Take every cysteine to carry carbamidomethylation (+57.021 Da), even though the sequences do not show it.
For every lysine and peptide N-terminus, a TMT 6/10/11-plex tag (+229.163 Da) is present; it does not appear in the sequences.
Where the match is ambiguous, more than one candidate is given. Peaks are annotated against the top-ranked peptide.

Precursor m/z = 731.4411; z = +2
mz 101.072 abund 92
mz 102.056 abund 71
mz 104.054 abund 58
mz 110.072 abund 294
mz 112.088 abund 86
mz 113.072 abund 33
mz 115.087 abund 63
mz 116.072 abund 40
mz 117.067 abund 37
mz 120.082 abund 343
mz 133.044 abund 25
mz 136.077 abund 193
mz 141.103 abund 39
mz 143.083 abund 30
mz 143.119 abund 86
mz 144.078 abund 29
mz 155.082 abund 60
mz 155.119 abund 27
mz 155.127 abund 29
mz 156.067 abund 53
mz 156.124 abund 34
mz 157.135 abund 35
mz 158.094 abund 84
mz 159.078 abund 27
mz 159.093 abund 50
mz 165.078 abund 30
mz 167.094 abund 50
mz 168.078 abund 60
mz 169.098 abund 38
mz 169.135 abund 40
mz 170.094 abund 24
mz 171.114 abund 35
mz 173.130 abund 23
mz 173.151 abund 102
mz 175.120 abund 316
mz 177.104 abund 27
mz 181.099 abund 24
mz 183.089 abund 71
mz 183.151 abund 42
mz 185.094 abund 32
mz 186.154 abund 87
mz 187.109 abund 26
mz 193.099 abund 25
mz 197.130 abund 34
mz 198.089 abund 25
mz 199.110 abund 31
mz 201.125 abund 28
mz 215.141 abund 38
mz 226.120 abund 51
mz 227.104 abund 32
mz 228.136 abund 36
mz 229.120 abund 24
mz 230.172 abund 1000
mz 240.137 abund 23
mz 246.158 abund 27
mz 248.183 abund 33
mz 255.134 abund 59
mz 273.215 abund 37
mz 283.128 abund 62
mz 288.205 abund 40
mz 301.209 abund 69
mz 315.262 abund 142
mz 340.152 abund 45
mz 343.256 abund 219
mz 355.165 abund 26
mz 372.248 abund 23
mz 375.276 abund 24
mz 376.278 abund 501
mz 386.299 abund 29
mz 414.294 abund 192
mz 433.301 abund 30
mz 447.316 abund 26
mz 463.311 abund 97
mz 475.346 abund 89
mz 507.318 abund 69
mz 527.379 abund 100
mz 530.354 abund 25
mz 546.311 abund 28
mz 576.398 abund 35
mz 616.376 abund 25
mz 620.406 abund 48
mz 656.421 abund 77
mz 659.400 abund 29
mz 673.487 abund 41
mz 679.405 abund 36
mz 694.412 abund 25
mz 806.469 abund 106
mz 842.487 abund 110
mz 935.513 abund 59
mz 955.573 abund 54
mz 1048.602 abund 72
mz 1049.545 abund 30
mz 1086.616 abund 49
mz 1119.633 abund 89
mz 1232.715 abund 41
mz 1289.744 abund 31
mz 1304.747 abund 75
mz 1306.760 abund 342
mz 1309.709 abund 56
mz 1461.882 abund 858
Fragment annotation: y1 at 376.28; y2 at 507.32; y3 at 620.41; y5 at 806.47; y6 at 935.51; y7 at 1048.60; y8 at 1119.63; b1 at 343.26; b2 at 414.29; b3 at 527.38; b4 at 656.42; b6 at 842.49; b7 at 955.57; b8 at 1086.62; a1 at 315.26; a2 at 386.30; precursor at 1461.88; immonium E at 102.06; immonium M at 104.05; intact tag at 230.17
Call: LALEGELMK
Confidence: 99%
Alternative assignments: none
Elemental formula: C60[13C]8H118N12[15N]2O18S
Error: -0.1 ppm
Matched intensity: 46%
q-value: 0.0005

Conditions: This one is from Cupriavidus necator H16. Sample conditions: strain: H16; material: cells. Enzyme: trypsin. Acquisition was done on Q Exactive. The peak lists were processed by MaxQuant, which moves fragments of known charge to their 1+ m/z.